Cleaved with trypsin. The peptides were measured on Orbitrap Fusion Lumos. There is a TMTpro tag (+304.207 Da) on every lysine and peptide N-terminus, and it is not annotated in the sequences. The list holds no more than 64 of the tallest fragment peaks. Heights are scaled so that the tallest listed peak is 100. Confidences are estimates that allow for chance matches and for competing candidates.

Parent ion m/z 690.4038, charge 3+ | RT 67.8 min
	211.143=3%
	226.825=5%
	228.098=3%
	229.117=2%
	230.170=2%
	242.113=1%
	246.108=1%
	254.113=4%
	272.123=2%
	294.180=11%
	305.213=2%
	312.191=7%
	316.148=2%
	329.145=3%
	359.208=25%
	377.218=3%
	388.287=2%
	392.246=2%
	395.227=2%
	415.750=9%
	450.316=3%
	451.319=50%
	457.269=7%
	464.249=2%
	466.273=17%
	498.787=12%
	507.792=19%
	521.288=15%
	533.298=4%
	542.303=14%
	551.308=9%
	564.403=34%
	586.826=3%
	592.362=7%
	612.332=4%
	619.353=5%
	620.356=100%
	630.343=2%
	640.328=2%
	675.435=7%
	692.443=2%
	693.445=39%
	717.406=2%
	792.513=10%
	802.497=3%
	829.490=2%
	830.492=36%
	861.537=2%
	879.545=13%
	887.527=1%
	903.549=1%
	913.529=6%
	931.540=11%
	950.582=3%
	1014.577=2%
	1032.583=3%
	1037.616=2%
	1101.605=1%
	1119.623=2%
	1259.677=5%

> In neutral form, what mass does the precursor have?
2068.190 Da [(m/z − 1.00728) × 3].

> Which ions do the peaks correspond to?
211.14 = internal-PL, 228.10 = internal-SAS-H2O, 229.12 = internal-EV, 246.11 = internal-SAS, 294.18 = internal-PLT-H2O, 305.21 = intact tag, 312.19 = internal-PLT, 316.15 = internal-SVE, 392.25 = b1+, 451.32 = y1+, 521.29 = b2+, 564.40 = y2+, 592.36 = a3+, 620.36 = b3+, 675.44 = y3-H2O+, 693.45 = y3+, 717.41 = b4+, 792.51 = y4+, 802.50 = a5+, 830.49 = b5+, 861.54 = y5-H2O+, 879.55 = y5+, 903.55 = a6+, 913.53 = b6-H2O+, 931.54 = b6+, 950.58 = y6+, 1014.58 = b7-H2O+, 1032.58 = b7+, 1037.62 = y7+, 1101.61 = b8-H2O+, 1119.62 = b8+, 1259.68 = b10-H2O+

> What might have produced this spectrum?
SEVPLTTSASVEIK (99%)

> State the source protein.
ABC-type organic solvent transporter, solute-binding periplasmic protein (Bd3120, Q6MIN3), residues 86 to 99.